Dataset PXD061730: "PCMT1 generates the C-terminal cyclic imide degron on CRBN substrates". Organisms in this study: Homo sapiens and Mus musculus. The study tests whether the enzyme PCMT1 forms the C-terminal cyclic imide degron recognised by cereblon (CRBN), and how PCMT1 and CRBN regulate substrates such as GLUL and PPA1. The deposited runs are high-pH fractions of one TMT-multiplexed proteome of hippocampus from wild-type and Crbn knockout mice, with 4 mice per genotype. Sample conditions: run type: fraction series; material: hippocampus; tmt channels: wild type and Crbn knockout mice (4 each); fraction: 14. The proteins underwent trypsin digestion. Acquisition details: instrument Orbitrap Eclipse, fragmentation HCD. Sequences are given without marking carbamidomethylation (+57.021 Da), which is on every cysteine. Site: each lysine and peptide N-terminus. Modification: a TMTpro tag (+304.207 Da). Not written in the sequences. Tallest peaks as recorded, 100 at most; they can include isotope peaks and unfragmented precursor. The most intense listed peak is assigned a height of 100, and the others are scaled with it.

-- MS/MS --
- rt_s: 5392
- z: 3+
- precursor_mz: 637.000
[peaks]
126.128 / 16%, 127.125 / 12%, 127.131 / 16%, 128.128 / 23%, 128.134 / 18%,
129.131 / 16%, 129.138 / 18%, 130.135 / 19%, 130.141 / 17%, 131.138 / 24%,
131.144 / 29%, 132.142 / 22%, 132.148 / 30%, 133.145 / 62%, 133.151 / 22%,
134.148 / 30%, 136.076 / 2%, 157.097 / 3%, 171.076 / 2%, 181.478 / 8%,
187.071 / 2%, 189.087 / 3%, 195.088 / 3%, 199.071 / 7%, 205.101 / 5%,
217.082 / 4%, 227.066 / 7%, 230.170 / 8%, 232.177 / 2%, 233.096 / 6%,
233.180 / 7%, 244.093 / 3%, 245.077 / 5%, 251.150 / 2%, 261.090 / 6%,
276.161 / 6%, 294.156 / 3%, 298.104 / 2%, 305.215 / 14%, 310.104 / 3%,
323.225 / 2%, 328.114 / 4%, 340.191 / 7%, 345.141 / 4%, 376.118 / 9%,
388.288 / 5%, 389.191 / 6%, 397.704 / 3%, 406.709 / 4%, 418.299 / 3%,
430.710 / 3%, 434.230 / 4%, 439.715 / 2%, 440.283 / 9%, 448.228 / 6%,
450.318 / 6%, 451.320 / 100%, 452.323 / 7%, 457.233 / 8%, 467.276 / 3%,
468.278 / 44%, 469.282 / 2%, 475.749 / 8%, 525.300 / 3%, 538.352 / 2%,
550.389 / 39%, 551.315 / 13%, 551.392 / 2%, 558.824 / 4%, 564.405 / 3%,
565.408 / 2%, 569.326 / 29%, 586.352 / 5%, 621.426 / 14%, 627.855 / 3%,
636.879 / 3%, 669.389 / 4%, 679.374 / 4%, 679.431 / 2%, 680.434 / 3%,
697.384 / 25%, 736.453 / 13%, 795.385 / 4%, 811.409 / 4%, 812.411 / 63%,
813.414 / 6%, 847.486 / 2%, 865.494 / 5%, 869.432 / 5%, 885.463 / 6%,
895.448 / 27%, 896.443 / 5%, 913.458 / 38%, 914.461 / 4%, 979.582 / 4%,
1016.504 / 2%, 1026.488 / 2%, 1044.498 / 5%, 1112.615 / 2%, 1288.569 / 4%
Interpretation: YTQDTMEDAVK, 99%
Mods: only the fixed ones
Calculated mass: 1907.9796 Da
Backbone bonds with an ion: 10 of 10
Taxon: Mus musculus
Precursor neutral mass: 1907.978 Da
Order not fixed by the main ion series: none
Assigned peaks: 451.320 -> y1, 812.411 -> b4, 133.145 -> tag reporter, 468.278 -> b1, 550.389 -> y2, 913.458 -> b5, 134.148 -> tag reporter, 132.148 -> tag reporter, 569.326 -> b2, 131.144 -> tag reporter, 895.448 -> b5-H2O, 697.384 -> b3, 131.138 -> tag reporter, 128.128 -> tag reporter, 133.151 -> tag reporter, 132.142 -> tag reporter, 130.135 -> tag reporter, 128.134 -> tag reporter, 129.138 -> tag reporter, 130.141 -> tag reporter, 127.131 -> tag reporter, 126.128 -> tag reporter, 129.131 -> tag reporter, 305.215 -> intact tag, 621.426 -> y3, 551.315 -> b2-H2O, 736.453 -> y4, 127.125 -> tag reporter, 376.118 -> MED internal, 440.283 -> a1, 199.071 -> DT-H2O internal, 452.323 -> y1 isotope, 227.066 -> ED-H2O internal, 233.096 -> TM internal, 885.463 -> a5, 261.090 -> ME internal, 813.414 -> b4 isotope, 865.494 -> y5, 245.077 -> ED internal, 1044.498 -> b6, 205.101 -> TM-CO internal, 217.082 -> DT internal, 1288.569 -> b8, 345.141 -> TQD internal, 795.385 -> b4-NH3, 914.461 -> b5 isotope, 679.374 -> b3-H2O, 669.389 -> a3, 244.093 -> QD internal, 189.087 -> DT-CO internal, 847.486 -> y5-H2O, 551.392 -> y2 isotope, 187.071 -> DA internal, 469.282 -> b1 isotope, 1026.488 -> b6-H2O, 1016.504 -> a6, 136.076 -> Imm-Y